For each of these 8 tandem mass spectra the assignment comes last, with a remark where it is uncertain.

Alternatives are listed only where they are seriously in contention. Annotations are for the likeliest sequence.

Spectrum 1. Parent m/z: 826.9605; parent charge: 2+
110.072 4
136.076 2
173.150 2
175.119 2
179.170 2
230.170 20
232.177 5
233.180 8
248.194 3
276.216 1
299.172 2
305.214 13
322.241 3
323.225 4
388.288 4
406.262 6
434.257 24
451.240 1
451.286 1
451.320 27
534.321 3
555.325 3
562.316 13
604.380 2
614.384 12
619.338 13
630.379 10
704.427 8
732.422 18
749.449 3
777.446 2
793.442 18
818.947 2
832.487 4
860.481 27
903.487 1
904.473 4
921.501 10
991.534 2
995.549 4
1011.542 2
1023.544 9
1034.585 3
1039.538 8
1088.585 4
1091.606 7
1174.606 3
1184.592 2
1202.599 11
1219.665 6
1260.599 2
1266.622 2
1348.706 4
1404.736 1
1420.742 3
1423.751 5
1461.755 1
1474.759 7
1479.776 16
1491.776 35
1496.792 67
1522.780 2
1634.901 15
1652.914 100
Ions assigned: Y immonium at 136.076; cleaved tag at 305.214; y1 at 451.320; a3 at 534.321; b3 at 562.316; b4 at 619.338; y6 at 1034.585; y7 at 1091.606; a9 at 1174.606; b9-H2O at 1184.592; b9 at 1202.599; p at 1652.914
Sequences that fit:
- (+304.21)-AGEGGYSYLK(+304.21) (20%)
- (+304.21)-AGEGGYSLYK(+304.21) (10%)

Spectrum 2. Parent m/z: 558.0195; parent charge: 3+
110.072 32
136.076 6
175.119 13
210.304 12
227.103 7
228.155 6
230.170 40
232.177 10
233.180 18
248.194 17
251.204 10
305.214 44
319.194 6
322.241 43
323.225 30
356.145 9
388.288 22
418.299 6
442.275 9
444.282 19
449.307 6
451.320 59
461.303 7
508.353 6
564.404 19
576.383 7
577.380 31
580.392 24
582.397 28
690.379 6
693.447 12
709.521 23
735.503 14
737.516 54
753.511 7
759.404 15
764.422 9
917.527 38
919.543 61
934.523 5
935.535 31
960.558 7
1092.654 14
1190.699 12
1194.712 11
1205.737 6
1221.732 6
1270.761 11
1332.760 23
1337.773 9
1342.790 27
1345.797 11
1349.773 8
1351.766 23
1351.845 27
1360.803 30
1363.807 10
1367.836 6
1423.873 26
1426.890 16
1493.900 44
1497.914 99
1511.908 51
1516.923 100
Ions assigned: nothing assigned
Sequences that fit: no confident match

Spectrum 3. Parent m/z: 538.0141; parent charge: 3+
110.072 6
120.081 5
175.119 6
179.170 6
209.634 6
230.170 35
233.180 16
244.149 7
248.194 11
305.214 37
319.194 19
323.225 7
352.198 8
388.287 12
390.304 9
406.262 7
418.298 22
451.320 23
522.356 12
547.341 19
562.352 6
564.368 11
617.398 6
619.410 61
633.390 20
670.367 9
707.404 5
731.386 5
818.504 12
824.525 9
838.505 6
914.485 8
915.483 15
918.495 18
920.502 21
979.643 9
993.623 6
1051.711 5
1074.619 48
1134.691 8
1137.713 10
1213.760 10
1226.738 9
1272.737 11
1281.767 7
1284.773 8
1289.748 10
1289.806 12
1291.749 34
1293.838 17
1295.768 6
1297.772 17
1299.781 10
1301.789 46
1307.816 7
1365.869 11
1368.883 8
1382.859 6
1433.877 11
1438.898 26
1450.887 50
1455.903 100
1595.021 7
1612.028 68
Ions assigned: nothing assigned
Sequences that fit: unassigned

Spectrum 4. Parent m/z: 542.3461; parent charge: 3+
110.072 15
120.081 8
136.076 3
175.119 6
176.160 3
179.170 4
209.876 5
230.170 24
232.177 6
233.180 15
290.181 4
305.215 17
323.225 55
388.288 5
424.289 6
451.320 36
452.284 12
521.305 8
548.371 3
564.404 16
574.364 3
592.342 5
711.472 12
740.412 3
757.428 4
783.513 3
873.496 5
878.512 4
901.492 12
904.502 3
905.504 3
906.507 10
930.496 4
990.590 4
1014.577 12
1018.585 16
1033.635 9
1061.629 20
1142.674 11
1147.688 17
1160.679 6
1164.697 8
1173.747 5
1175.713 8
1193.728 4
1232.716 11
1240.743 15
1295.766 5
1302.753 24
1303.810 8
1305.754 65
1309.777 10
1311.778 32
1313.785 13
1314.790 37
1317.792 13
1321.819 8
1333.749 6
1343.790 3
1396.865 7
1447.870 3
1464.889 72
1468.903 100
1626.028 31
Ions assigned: nothing assigned
Sequences that fit: unassigned

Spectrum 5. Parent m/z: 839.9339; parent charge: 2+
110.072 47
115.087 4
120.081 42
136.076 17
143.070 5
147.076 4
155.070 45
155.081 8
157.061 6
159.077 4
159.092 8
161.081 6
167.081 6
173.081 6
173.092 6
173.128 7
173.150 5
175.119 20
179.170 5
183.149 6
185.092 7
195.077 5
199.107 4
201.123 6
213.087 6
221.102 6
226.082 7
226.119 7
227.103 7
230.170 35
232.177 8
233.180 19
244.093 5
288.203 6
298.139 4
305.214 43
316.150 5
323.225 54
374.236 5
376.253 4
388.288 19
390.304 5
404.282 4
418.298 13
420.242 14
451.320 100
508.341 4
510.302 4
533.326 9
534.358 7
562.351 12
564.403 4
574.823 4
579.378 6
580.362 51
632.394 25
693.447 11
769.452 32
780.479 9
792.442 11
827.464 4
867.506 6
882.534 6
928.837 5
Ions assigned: nothing assigned
Sequences that fit: no reliable match

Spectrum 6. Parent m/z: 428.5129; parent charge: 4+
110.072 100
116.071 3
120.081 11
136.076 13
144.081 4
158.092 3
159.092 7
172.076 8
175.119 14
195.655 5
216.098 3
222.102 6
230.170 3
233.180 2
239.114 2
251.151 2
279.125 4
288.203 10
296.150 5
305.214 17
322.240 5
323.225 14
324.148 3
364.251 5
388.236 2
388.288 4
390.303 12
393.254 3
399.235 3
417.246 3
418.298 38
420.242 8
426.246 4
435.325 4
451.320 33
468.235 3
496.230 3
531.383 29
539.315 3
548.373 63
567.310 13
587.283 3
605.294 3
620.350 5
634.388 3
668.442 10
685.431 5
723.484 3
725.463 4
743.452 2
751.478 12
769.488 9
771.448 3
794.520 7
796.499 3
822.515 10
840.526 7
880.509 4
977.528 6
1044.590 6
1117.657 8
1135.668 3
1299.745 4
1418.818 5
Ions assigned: H immonium at 110.072; W immonium at 159.092; int(HT) at 239.114; int(LH) at 251.151; int(WH-CO) at 296.150; cleaved tag at 305.214; int(WH) at 324.148; a1 at 390.303; b1 at 418.298; y1 at 451.320; int(HTAW) at 496.230; b2 at 531.383; y2 at 548.373; b3 at 668.442; y3 at 685.431; b4-H2O at 751.478; b4 at 769.488; b5-H2O at 822.515; b5 at 840.526
Sequences that fit:
- (+304.21)-ILHTAWHPK(+304.21) (99%)
Formula: C69[13C]14H129N17[15N]4O17
Protein: Serine/threonine-protein phosphatase 2A 55 kDa regulatory subunit B (PPP2R2A, A0A9F5IB44)
Taxon: Python bivittatus

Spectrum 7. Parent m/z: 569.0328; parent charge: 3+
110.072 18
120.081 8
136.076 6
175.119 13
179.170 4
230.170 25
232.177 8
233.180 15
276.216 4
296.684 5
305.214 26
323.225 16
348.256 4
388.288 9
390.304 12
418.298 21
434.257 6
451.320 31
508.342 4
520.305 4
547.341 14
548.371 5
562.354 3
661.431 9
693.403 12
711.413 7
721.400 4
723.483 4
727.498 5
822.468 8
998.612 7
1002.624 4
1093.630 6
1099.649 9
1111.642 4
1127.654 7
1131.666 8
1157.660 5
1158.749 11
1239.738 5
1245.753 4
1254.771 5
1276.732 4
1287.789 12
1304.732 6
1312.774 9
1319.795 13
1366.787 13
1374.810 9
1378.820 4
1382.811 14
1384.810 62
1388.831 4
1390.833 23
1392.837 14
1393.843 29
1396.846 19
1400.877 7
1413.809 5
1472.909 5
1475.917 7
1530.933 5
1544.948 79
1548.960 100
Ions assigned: F immonium at 120.081; cleaved tag at 305.214; a1 at 390.304; b1 at 418.298; y1 at 451.320; b2 at 547.341; b5 at 822.468; y5 at 1158.749; b6 at 1254.771; y6 at 1287.789
Sequences that fit:
- (+304.21)-IEGAFK(+304.21)K(+304.21) (50%)

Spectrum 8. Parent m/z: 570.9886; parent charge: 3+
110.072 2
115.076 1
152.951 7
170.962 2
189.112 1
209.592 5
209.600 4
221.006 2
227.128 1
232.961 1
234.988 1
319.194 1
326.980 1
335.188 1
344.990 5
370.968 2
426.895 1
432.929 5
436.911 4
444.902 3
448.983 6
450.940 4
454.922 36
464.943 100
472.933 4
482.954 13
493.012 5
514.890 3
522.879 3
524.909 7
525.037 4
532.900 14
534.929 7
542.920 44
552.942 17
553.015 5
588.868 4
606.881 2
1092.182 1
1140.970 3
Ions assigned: nothing assigned
Sequences that fit: not identified

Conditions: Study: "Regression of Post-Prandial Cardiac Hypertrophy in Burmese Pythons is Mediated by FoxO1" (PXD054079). This sample is of Python bivittatus origin. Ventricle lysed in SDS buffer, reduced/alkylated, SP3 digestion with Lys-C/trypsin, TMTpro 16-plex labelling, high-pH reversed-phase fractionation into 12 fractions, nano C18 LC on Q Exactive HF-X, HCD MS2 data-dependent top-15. enzyme=trypsin. Run on Q Exactive HF-X. Fragments with a clear isotope pattern were recalculated as singly charged ions.